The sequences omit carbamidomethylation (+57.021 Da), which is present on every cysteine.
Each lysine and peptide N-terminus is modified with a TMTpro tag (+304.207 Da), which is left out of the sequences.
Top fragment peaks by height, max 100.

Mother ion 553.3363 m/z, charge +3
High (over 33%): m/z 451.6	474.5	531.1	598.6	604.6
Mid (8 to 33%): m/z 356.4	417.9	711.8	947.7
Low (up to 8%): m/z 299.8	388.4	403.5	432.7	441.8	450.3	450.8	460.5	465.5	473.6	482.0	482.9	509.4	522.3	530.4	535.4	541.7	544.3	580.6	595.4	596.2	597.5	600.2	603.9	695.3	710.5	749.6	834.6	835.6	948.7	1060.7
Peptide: VMQNGLLFK (0.99)
Elemental formula: C64[13C]14H130N14[15N]4O18S; Calculated mass: 1656.9882 Da; Error: -0.7 ppm; Share of listed intensity explained: 90%; Bonds covered: 4 of 8; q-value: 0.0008; Source protein: Glycerol-3-phosphate dehydrogenase 1-like protein (Gpd1l, Q3ULJ0); Location: 172-180; Organism: Mus musculus; Neutral mass: 1656.987 Da; Residues the ladder does not order: V1-G5
Peak identities: 299.8 (y2++), 356.4 (y3++), 417.9 (b5++), 451.6 (y1), 465.5 (b6-H2O++), 474.5 (b6++), 522.3 (b7-H2O++), 531.1 (b7++), 598.6 (y2), 604.6 (b8++), 711.8 (y3), 834.6 (b5), 835.6 (b5 13C), 947.7 (b6), 948.7 (b6 13C)

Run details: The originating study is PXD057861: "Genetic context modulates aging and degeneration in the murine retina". Source species: Mus musculus. Proteins were proteolysed with trypsin. Measured on Orbitrap Eclipse (CID). Fragment m/z values are accurate only to about 0.5.